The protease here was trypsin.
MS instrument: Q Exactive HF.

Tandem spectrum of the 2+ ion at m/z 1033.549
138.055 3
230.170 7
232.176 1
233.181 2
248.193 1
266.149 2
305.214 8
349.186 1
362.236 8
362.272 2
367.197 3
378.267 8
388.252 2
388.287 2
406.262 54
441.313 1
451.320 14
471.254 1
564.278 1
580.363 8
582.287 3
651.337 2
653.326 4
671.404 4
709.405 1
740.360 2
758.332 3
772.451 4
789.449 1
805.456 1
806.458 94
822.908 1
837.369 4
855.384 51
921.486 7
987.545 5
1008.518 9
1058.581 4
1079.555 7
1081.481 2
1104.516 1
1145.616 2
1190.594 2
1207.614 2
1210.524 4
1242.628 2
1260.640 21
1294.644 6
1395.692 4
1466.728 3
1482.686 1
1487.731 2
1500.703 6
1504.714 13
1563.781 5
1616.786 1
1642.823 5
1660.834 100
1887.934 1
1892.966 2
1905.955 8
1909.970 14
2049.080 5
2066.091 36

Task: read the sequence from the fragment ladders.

In neutral form, the 2+ precursor at m/z 1033.549 has a mass of 2065.083 Da.

Starting from water plus a proton (19.018), the y series reads from the C-terminus:
y1 451.320: +432.302 = K(+304.21)
y2 580.363: +129.043 = E
y3 709.405: +129.042 = E
y4 806.458: +97.053 = P
y5 921.486: +115.028 = D
y6 1008.518: +87.032 = S
y7 1079.555: +71.037 = A
y8 1207.614: +128.059 = Q
y9 1294.644: +87.030 = S
y10 1395.692: +101.048 = T
y11 1466.728: +71.036 = A
y12 1563.781: +97.053 = P
y13 1660.834: +97.053 = P
From the last y ion to the intact peptide (MH+): 405.26 = T with the terminal +304.21

b ions, from the N-terminus, starting at a proton (1.007):
b1 406.262: +405.255 = T with the terminal +304.21
b(n) 671.404: +265.142 = a stretch of undetermined residues
b(n) 772.451: +101.047 = T
b(n) 987.545: +215.094 = a mass that would fit N + T, or Q + S
b(n) 1058.581: +71.036 = A
b(n) 1145.616: +87.035 = S
b(n) 1260.640: +115.024 = D

The matching peptide is [TMTpro]-TPPATSQASDPEEK[TMTpro]; 2065.082 Da is its calculated mass.

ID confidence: 99%
Peak identities:
  1660.834 y13
  806.458 y4
  406.262 b1
  2066.091 precursor
  1260.640 b10
  451.320 y1
  1008.518 y6
  580.363 y2
  378.267 a1
  305.214 whole tag
  1079.555 y7
  921.486 y5
  1294.644 y9
  1563.781 y12
  1642.823 y13-H2O
  987.545 b7
  1395.692 y10
  1058.581 b8
  772.451 b5
  671.404 b4
  367.197 internal PPAT
  582.287 internal PPATSQ
  1466.728 y11
  1207.614 y8
  1145.616 b9
  1190.594 y8-NH3
  1242.628 b10-H2O
  266.149 internal PPA
  709.405 y3